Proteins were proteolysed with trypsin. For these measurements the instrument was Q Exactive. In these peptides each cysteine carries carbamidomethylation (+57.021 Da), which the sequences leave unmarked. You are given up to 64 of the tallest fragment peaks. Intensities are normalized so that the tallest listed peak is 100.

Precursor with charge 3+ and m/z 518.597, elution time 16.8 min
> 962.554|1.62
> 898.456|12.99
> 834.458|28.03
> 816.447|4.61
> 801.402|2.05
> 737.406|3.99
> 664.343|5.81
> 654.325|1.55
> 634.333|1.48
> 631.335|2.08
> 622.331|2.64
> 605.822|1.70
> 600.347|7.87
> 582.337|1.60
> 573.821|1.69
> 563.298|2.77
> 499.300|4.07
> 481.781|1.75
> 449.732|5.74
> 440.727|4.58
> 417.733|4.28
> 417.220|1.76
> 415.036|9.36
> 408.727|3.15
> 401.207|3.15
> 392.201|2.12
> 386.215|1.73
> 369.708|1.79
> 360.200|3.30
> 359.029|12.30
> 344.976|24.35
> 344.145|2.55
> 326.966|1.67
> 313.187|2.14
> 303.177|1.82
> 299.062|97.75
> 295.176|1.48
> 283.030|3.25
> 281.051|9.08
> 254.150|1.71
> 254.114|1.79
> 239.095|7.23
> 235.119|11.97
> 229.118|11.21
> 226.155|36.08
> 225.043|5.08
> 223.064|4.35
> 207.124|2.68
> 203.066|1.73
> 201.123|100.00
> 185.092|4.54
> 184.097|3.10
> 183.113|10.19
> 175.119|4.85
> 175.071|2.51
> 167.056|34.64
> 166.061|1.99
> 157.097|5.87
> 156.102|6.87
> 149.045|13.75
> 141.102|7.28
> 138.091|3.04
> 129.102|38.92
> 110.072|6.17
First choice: DLDSPKPHTLM(ox)QR (very strong, 99%)
Modified residues: oxidation on M11
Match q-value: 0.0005
Stretches of unproven order: D1-L2, S4-K6, L10-M11
Labelled peaks:
> 962.554|1.62 = y8-64
> 898.456|12.99 = y7
> 834.458|28.03 = y7-64
> 816.447|4.61 = ?
> 801.402|2.05 = y6
> 737.406|3.99 = y6-64
> 664.343|5.81 = y5
> 654.325|1.55 = y11-18^2
> 634.333|1.48 = ?
> 631.335|2.08 = ?
> 622.331|2.64 = ?
> 605.822|1.70 = y10^2
> 600.347|7.87 = y5-64
> 582.337|1.60 = ?
> 573.821|1.69 = y10-64^2
> 563.298|2.77 = y4
> 499.300|4.07 = y4-64
> 481.781|1.75 = ?
> 449.732|5.74 = y7^2
> 440.727|4.58 = y7-18^2
> 417.733|4.28 = y7-64^2
> 417.220|1.76 = ?
> 415.036|9.36 = ?
> 408.727|3.15 = ?
> 401.207|3.15 = y6^2
> 392.201|2.12 = y6-18^2
> 386.215|1.73 = y3-64
> 369.708|1.79 = ?
> 360.200|3.30 = ?
> 359.029|12.30 = ?
> 344.976|24.35 = ?
> 344.145|2.55 = b3
> 326.966|1.67 = ?
> 313.187|2.14 = internal SPK
> 303.177|1.82 = y2
> 299.062|97.75 = ?
> 295.176|1.48 = internal SPK-18
> 283.030|3.25 = ?
> 281.051|9.08 = ?
> 254.150|1.71 = ?
> 254.114|1.79 = ?
> 239.095|7.23 = ?
> 235.119|11.97 = ?
> 229.118|11.21 = b2
> 226.155|36.08 = ?
> 225.043|5.08 = ?
> 223.064|4.35 = ?
> 207.124|2.68 = ?
> 203.066|1.73 = ?
> 201.123|100.00 = a2
> 185.092|4.54 = ?
> 184.097|3.10 = ?
> 183.113|10.19 = ?
> 175.119|4.85 = y1
> 175.071|2.51 = ?
> 167.056|34.64 = ?
> 166.061|1.99 = ?
> 157.097|5.87 = ?
> 156.102|6.87 = ?
> 149.045|13.75 = ?
> 141.102|7.28 = ?
> 138.091|3.04 = ?
> 129.102|38.92 = ?
> 110.072|6.17 = Imm-H